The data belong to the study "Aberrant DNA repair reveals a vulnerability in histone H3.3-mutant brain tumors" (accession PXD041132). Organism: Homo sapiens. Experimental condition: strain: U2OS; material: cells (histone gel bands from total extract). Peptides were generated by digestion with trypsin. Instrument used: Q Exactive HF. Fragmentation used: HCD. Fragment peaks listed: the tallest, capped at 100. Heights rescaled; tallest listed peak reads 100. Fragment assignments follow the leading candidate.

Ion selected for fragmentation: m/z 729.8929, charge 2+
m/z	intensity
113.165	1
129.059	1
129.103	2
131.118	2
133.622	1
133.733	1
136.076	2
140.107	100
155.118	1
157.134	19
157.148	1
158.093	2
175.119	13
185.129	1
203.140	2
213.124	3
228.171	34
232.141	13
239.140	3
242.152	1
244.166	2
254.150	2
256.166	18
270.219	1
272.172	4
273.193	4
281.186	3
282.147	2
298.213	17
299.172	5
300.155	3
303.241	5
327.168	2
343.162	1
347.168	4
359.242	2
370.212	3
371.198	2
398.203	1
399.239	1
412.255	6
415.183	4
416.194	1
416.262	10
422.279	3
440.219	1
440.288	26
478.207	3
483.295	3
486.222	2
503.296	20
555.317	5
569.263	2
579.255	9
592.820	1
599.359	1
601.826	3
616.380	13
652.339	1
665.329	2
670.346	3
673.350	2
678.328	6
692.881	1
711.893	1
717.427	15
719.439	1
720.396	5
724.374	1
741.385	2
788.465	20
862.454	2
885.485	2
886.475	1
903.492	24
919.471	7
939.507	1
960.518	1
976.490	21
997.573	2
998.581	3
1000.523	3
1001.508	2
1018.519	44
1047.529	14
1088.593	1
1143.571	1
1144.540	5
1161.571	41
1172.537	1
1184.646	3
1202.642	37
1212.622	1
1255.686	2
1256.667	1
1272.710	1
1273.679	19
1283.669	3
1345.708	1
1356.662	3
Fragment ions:
158.093,y1-NH3
175.119,y1
232.141,y2
270.219,a2
281.186,b2-NH3
298.213,b2
299.172,b6 2+
347.168,y3
370.212,int K(+56.03)NA
412.255,b3
478.207,y4
483.295,b4
579.255,y5
673.350,y12 2+
678.328,y6
862.454,y7
919.471,y8
976.490,y9
1047.529,y10
1143.571,y11-H2O
1144.540,y11-NH3
1161.571,y11
1345.708,y12
Interpretation: IK(+56.03)NAGGK(+56.03)VTMDGR
Assignment confidence: 90%
Formula: C61H107N19O20S | Backbone bonds with an ion: 12 of 12 | Protein: Protein phosphatase 1G (PPM1G, O15355) | Stretches of unproven order: none